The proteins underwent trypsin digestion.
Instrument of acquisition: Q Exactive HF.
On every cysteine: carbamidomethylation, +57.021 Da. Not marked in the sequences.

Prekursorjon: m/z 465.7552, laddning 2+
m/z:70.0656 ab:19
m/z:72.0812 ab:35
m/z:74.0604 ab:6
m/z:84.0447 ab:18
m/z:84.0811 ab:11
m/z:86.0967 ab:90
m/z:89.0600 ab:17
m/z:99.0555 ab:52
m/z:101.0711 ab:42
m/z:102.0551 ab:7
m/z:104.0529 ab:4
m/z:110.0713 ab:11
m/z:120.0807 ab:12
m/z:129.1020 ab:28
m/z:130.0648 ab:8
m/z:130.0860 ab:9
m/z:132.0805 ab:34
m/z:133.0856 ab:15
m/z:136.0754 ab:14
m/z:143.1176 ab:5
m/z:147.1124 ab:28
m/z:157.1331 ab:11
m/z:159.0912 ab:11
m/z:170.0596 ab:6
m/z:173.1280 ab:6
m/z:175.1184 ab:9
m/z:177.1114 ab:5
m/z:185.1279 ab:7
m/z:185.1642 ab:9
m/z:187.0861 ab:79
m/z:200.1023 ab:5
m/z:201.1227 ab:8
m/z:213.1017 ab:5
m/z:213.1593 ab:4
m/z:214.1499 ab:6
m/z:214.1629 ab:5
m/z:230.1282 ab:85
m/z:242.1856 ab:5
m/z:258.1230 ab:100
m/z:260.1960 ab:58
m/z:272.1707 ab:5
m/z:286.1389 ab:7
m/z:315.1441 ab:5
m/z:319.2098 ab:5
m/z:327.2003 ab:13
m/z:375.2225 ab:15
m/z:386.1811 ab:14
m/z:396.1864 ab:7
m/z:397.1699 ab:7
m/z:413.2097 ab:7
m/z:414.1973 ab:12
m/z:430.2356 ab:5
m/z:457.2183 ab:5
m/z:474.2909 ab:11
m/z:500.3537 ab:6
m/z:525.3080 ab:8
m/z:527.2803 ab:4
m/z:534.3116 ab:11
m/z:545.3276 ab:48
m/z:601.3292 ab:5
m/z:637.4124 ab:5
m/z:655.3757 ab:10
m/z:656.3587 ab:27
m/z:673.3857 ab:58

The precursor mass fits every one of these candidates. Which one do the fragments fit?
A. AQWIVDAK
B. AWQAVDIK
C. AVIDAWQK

B fits best. Match counts for b and y ions: 5 for A, 10 for B and 2 for C.

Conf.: secure, 99%
Labelled peaks: 258.12 = b2+ | 86.10 = imm L/I | 230.13 = a2+ | 673.39 = y6+ | 260.20 = y2+ | 545.33 = y5+ | 101.07 = imm Q | 72.08 = imm V | 129.10 = y1-H2O+ | 147.11 = y1+ | 656.36 = y6-NH3+ | 84.04 = imm Q-NH3 | 375.22 = y3+ | 386.18 = b3+ | 414.20 = internal-QAVD | 474.29 = y4+ | 84.08 = imm K-NH3 | 159.09 = imm W | 655.38 = y6-H2O+ | 130.09 = y1-NH3+ | 286.14 = internal-AVD | 315.14 = internal-WQ | 457.22 = b4+ | 430.24 = y7++ | 242.19 = y2-H2O+ | 200.10 = internal-QA